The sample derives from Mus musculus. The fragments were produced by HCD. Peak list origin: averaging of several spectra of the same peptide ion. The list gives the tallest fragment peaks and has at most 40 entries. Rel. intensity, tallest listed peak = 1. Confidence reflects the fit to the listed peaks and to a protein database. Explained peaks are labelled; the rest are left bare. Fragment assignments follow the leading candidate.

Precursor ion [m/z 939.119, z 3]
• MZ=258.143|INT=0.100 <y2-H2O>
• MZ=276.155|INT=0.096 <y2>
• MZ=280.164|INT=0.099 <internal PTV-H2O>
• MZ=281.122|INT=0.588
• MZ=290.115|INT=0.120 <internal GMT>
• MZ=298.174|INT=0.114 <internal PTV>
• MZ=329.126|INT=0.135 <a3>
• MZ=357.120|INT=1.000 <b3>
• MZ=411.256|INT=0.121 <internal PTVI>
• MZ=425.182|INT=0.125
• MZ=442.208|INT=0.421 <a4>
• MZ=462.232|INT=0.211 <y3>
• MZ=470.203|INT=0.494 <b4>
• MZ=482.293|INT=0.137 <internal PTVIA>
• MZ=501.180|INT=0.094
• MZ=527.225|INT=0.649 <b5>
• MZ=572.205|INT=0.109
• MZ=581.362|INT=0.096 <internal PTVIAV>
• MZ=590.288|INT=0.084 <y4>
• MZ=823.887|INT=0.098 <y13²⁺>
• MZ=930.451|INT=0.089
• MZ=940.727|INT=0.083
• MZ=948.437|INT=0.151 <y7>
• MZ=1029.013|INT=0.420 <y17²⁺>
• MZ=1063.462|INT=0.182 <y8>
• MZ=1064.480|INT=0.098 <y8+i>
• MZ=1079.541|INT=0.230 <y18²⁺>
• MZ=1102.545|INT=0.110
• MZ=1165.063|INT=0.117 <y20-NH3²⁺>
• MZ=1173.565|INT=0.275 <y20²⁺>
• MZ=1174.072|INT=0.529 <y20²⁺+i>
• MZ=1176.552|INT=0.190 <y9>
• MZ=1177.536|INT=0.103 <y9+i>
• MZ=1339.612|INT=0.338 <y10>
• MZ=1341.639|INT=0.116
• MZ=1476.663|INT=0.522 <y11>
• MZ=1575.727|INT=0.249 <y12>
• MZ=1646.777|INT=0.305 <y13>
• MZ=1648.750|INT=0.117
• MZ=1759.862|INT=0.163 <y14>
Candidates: {"Q(-17.03)NMIGMTPTVIAVHYLDQTEQWEK": "high"}
Modifications: cyclisation to pyroglutamate on Q1; Protein: Complement C3 (C3, P01027); Protein positions: 1013-1036; Organism: Mus musculus; Order not fixed by the main ion series: Q1-M3, P8-V10, Q18-E20, E23-K24